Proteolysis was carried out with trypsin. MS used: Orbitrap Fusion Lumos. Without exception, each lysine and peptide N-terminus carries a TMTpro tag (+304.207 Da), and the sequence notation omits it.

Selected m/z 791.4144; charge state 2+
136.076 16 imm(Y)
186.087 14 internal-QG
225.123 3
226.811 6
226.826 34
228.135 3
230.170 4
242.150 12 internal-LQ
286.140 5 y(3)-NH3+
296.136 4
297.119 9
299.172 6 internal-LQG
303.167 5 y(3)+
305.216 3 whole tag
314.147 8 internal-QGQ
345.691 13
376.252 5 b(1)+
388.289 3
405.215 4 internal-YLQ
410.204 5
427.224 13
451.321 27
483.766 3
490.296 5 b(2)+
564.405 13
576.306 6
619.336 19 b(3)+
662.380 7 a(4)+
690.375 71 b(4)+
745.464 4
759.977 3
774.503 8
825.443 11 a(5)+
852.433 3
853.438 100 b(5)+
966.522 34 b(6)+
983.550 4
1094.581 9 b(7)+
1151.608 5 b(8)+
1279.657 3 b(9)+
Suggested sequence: ANEAYLQGQLGN (99%)
Calculated monoisotopic mass: 1580.8119 Da
Error: +1.5 ppm
Explained intensity: 67%
Order not fixed by the main ion series: L10-N12